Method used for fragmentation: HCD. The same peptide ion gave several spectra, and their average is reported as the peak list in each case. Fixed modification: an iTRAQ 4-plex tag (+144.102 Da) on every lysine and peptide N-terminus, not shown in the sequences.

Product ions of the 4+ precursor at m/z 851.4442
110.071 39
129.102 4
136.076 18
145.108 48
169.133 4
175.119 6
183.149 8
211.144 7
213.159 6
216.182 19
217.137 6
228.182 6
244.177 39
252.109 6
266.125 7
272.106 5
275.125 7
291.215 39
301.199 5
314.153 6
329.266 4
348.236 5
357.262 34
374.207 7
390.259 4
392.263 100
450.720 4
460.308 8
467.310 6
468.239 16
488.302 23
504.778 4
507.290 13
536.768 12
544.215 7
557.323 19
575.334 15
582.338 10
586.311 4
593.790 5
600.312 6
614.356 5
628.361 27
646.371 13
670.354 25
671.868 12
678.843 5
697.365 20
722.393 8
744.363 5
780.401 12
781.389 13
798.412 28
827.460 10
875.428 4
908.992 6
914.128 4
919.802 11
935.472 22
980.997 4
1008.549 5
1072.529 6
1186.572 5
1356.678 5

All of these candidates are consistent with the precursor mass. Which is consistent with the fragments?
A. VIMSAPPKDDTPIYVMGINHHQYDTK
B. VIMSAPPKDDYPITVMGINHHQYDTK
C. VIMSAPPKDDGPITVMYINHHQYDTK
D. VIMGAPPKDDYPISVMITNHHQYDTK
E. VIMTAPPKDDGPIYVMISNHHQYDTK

Option A. The number of matched b and y ions is 26 for A, 23 for B, 19 for C, 14 for D and 14 for E.

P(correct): 99%
Assigned peaks: 291.215 [y1] | 392.263 [y2] | 507.290 [y3] | 670.354 [y4] | 798.412 [y5] | 935.472 [y6] | 468.239 [y6²⁺] | 1072.529 [y7] | 536.768 [y7²⁺] | 1186.572 [y8] | 593.790 [y8²⁺] | 1356.678 [y10] | 678.843 [y10²⁺] | 744.363 [y11²⁺] | 875.428 [y13²⁺] | 919.802 [y21³⁺] | 244.177 [b1] | 357.262 [b2] | 488.302 [b3] | 575.334 [b4] | 646.371 [b5] | 614.356 [b9²⁺] | 671.868 [b10²⁺] | 722.393 [b11²⁺] | 827.460 [b13²⁺] | 908.992 [b14²⁺] | 780.401 [y5-H2O] | 781.389 [y5-NH3] | 557.323 [b4-H2O] | 628.361 [b5-H2O] | 216.182 [a1] | 329.266 [a2] | 460.308 [a3] | 183.149 [internal PI-CO] | 211.144 [internal PI] | 252.109 [internal NH] | 266.125 [internal HQ] | 275.125 [internal HH] | 374.207 [internal PIY] | 467.310 [internal PPK] | 544.215 [internal HQYD] | 582.338 [internal PPKD] | 600.312 [internal PKDD] | 697.365 [internal PPKDD] | 110.071 [immonium H] | 136.076 [immonium Y] | 145.108 [intact tag]